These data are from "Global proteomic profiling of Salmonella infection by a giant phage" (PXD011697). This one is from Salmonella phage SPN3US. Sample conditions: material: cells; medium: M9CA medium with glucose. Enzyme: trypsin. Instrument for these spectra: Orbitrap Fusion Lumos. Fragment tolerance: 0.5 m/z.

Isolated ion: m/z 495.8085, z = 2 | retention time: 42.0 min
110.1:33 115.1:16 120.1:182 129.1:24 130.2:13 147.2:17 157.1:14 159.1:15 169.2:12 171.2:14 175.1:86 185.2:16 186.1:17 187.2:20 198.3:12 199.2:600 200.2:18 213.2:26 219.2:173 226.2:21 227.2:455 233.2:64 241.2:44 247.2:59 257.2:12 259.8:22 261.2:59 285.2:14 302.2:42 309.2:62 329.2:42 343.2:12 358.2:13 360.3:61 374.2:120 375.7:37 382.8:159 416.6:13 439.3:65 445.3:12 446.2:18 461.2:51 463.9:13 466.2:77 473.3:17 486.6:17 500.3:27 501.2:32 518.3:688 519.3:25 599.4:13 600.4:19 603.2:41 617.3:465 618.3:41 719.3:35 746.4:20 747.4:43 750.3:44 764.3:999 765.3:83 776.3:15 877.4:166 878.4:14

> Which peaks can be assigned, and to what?
- 175.1: y1
- 360.3: y2
- 461.2: y3
- 518.3: y4
- 259.8: y4++
- 617.3: y5
- 309.2: y5++
- 764.3: y6
- 382.8: y6++
- 877.4: y7
- 439.3: y7++
- 227.2: b2
- 374.2: b3
- 500.3: y4-H2O
- 501.2: y4-NH3
- 747.4: y6-NH3
- 199.2: a2
- 120.1: immonium F
- 519.3: y4 isotope
- 618.3: y5 isotope
- 765.3: y6 isotope
- 878.4: y7 isotope

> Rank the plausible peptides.
#1 ILFVGTK(cam)R [0.90]

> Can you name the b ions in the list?
b2 and b3.

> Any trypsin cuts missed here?
There are none.

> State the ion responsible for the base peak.
The signal at m/z 764.3 is annotated y6: the last 6 residues (FVGTKR), charge 1+.

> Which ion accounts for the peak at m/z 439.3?
m/z 439.3 corresponds to y7++, i.e. the last 7 residues (LFVGTKR), charge 2+.